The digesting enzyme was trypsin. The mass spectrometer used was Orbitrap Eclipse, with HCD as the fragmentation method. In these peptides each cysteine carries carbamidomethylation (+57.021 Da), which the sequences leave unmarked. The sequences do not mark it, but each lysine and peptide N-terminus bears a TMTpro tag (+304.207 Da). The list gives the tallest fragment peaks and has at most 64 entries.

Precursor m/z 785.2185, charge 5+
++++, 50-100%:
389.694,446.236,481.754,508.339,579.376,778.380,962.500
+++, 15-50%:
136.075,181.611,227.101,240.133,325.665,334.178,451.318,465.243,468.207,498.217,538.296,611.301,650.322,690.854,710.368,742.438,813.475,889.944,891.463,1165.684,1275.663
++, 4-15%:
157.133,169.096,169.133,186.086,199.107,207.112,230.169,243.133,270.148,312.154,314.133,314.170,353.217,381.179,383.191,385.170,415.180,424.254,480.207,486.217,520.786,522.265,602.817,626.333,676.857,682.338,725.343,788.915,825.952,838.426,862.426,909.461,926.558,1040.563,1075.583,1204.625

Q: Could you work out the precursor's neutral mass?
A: Neutral mass: 3921.056 Da; formula: (m/z − 1.00728) × 5.

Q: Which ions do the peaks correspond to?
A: 451.318 = y1, 508.339 = y2, 579.376 = y3, 742.438 = y4, 813.475 = y5, 926.558 = y6, 1165.684 = y9, 825.952 = y14^2+, 465.243 = b1, 522.265 = b2, 650.322 = b3, 778.380 = b4, 891.463 = b5, 962.500 = b6, 1075.583 = b7, 1204.625 = b8, 1275.663 = b9, 169.096 = internal-AP, 186.086 = internal-GQ, 199.107 = internal-TP, 227.101 = internal-PE, 240.133 = internal-PAA, 243.133 = internal-IE, 312.154 = internal-PVD, 314.133 = internal-PES, 314.170 = internal-AIE, 353.217 = internal-PAAL, 383.191 = internal-APVD, 385.170 = internal-PESA, 415.180 = internal-DADL, 424.254 = internal-PAALA, 486.217 = internal-PESAT, 498.217 = internal-PVDAD, 611.301 = internal-PVDADL, 136.075 = imm. Y

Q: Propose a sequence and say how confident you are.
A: {"CGQQLAIEAPVDADLVSTVPESATPAALAYAGK": "very high, 99%"}